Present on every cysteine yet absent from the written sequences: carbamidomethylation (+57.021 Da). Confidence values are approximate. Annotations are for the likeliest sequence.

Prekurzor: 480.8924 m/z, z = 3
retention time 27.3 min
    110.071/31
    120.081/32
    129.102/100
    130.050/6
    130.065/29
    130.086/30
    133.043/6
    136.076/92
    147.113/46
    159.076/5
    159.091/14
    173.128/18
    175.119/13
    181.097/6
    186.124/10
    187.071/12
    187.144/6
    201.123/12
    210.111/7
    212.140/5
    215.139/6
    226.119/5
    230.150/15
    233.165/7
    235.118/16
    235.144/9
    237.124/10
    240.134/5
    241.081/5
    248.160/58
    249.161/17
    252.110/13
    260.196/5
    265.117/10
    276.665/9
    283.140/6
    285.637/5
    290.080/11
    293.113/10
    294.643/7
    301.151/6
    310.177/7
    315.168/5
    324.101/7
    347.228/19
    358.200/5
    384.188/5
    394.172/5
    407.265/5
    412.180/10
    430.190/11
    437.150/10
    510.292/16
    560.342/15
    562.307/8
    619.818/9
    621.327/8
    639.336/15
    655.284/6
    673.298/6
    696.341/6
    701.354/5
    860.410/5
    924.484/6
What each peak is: y1 (147.11); y2 (248.16); y3 (347.23); y4 (510.29); y5 (639.34); b3 (301.15); b4 (430.19); b6 (673.30); y1-H2O (129.10); y1-NH3 (130.09); y2-H2O (230.15); y5-H2O (621.33); b3-H2O (283.14); b4-H2O (412.18); b6-H2O (655.28); internal GKE (315.17); imm. Y (136.08); imm. W (159.09)
Assignment: DGKEWGEEYVTK, 99%
Calculated mass: 1439.6569 Da
Precursor mass error: -1.0 ppm
Explained intensity: 51%
Cleavages seen: 8 of 11
Observed mass: 1439.655 Da
Order taken from the database: D1-K3, W5-G6

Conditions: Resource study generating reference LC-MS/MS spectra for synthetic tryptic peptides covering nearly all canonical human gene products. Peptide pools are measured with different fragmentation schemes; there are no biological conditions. Fragmentation used: HCD. The sample consists of synthetic peptides.